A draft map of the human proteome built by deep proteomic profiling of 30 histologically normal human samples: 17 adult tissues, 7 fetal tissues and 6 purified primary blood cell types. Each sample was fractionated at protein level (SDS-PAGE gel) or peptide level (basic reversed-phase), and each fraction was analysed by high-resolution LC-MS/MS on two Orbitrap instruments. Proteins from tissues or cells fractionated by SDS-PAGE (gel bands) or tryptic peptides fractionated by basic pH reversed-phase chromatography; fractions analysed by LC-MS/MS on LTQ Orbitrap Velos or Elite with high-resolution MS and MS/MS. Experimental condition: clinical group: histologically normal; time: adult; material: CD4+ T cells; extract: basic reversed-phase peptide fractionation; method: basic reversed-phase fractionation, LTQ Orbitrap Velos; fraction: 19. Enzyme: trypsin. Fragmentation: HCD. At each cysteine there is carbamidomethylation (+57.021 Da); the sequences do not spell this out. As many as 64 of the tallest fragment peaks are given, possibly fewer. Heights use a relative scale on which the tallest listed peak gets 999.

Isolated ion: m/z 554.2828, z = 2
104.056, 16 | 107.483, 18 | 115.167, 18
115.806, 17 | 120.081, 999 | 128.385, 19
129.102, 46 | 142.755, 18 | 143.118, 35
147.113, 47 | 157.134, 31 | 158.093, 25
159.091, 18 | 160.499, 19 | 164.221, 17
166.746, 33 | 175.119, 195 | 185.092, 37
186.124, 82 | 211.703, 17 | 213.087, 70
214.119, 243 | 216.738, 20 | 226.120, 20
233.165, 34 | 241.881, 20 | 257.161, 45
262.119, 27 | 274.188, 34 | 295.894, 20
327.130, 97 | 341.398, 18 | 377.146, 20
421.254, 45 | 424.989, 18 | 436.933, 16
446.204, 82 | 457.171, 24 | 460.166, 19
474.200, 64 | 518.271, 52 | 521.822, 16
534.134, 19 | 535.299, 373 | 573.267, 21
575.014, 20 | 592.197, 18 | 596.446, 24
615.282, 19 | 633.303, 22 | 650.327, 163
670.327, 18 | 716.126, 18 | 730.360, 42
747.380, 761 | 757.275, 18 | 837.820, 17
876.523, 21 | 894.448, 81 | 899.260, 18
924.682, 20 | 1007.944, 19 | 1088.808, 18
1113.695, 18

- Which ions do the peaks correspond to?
  175.119 y1 +R, 274.188 y2 +V, 421.254 y3 +F, 535.299 y4 +N, 650.327 y5 +D, 747.380 y6 +P, 894.448 y7 +F, 214.119 b2 +[Carbamyl]-GL, 573.267 b5 +FPD, 158.093 y1-NH3, 257.161 y2-NH3, 518.271 y4-NH3, 633.303 y5-NH3, 730.360 y6-NH3, 186.124 a2, 185.092 int(PD-CO), 213.087 int(PD), 262.119 int(NF), 327.130 int(PDN), 377.146 int(DNF), 474.200 int(FPDN), 120.081 immonium F

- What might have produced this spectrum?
  [Carbamyl]-GLFPDNFVR
Confidence: almost certain

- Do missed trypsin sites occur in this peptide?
  Missed sites: 0.